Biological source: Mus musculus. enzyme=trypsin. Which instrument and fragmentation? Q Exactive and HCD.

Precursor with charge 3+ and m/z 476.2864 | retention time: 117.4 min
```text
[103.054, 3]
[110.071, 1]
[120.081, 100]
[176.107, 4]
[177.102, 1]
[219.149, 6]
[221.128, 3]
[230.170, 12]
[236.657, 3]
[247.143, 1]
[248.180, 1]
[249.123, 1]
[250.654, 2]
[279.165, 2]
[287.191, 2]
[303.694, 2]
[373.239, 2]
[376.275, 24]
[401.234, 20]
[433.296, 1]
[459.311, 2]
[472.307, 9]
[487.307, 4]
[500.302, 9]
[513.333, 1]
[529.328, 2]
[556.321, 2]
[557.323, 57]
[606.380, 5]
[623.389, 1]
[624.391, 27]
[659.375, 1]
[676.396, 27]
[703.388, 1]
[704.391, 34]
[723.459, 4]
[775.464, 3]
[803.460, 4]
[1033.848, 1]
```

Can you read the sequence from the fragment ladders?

For the precursor at m/z 476.2864 in charge state 3+, the neutral mass is 1425.837 Da.

Take water plus a proton (19.018) as the start and read the y series from the C-terminus:
y1 376.275: +357.257 = K(+229.16)
y3 624.391: +248.116 = tentatively F + T, order unknown
y4 723.459: +99.068 = V
End of the y ladder to MH+: 703.39 = an unread stretch

b series (read from the N-terminus; start 1.007, a proton):
b1 287.191: +286.184 = G with the terminal +229.16
b2 401.234: +114.043 = N
b3 500.302: +99.068 = V
b4 557.323: +57.021 = G
b5 704.391: +147.068 = F
b6 803.460: +99.069 = V
From the end of the b ladder to the whole peptide (MH+, less water): 605.37 = an unread stretch

Sequence with mass gaps: (+229.16)-GNVGFV[gap 248.116]K(+229.16).

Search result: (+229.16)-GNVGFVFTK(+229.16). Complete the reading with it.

Gap 248.116 -> FT (248.116)
Its calculated mass is 1425.839 Da, and the precursor gives 1425.837.

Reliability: firm, 99%
What each peak is:
- F immonium, 120.081
- internal FV-CO, 219.149
- internal FT-CO, 221.128
- tag ion, 230.170
- internal FV, 247.143
- internal FT, 249.123
- b_1+, 287.191
- y_3-H2O++, 303.694
- a_2+, 373.239
- y_1+, 376.275
- b_2+, 401.234
- y_2-H2O+, 459.311
- a_3+, 472.307
- b_3+, 500.302
- a_4+, 529.328
- b_4+, 557.323
- y_3-H2O+, 606.380
- y_3+, 624.391
- a_5+, 676.396
- b_5+, 704.391
- y_4+, 723.459
- a_6+, 775.464
- b_6+, 803.460